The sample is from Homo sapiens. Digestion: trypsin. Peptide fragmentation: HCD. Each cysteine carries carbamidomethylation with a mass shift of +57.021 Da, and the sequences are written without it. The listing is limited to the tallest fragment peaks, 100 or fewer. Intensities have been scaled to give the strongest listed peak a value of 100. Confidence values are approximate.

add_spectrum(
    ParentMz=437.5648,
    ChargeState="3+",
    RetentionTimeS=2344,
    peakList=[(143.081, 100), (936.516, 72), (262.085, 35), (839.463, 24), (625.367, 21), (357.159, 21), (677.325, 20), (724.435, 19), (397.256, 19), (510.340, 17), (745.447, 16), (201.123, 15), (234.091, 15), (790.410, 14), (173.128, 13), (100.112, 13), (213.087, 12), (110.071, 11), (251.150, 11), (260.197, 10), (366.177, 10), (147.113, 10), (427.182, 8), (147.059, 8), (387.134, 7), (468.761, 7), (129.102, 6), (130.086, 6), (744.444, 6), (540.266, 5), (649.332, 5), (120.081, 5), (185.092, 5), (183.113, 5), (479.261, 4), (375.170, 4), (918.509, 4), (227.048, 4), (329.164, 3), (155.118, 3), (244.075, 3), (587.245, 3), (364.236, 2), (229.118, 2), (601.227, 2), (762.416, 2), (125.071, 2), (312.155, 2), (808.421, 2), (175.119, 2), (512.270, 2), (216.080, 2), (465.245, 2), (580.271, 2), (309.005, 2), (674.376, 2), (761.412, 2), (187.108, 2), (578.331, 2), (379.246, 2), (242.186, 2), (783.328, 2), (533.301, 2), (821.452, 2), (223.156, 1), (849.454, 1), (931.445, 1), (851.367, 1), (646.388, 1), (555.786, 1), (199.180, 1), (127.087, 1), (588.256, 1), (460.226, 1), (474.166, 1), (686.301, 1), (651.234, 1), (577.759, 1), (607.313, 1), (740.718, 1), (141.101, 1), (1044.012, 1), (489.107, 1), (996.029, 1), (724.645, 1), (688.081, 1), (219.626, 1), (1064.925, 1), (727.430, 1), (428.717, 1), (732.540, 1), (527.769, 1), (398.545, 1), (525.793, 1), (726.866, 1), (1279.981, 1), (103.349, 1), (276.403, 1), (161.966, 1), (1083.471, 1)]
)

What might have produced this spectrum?
[+43.0058]-ISMPDVDLHLK
ID confidence: very high

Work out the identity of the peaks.
147.113 is y1, 260.197 is y2, 397.256 is y3, 510.340 is y4, 625.367 is y5, 724.435 is y6, 839.463 is y7, 936.516 is y8, 468.761 is y8^2, 375.170 is b3, 587.245 is b5, 130.086 is y1-17, 242.186 is y2-18, 379.246 is y3-18, 821.452 is y7-18, 918.509 is y8-18, 357.159 is b3-18, 783.328 is b7-18, 129.102 is a1, 312.155 is int(PDV), 364.236 is int(LHL), 366.177 is int(DLH), 427.182 is int(PDVD), 465.245 is int(VDLH), 479.261 is int(DLHL), 540.266 is int(PDVDL), 677.325 is int(PDVDLH), 110.071 is immonium H